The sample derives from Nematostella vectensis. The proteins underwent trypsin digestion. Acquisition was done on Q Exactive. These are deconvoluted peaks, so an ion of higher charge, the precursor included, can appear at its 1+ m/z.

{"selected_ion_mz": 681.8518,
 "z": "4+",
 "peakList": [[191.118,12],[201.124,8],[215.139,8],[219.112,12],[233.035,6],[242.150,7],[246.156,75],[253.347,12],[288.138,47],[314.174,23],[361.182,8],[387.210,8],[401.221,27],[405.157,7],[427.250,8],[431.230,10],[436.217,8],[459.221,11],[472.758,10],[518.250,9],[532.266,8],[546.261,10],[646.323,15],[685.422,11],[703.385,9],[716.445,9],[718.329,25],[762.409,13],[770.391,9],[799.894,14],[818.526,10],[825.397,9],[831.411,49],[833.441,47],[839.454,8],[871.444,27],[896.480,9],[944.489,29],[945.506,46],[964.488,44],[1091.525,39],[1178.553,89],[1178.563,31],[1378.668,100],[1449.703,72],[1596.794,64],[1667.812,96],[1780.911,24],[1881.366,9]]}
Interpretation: IAEIMC[+57.0215]LLIAFASLSGYTGSHKDAR
How sure: confident
Competing matches: n/a
Modified residues: carbamidomethylation on C6 | Theoretical neutral mass: 2723.3775 Da | Mass error: +0.2 ppm | Share of listed intensity explained: 65% | Cleavages seen: 16 of 24 | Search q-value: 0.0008 | Protein match: MARVEL domain-containing protein (NEMVEDRAFT_v1g240137, A7RRC8) | Residues: 33-57 | Organism: Nematostella vectensis | Measured neutral mass: 2723.378 Da
Matched peaks: 191.12 is int AF-CO, 201.12 is int SL, 219.11 is int AF, 246.16 is y2, 314.17 is b3, 361.18 is y3, 427.25 is b4, 436.22 is y8^2, 546.26 is y10^2, 646.32 is y12^2, 718.33 is b6, 770.39 is y7, 825.40 is y16-H2O^2, 831.41 is b7, 871.44 is y8, 944.49 is b8, 1091.53 is y10, 1178.55 is y11, 1378.67 is y13, 1449.70 is y14, 1596.79 is y15, 1667.81 is y16, 1780.91 is y17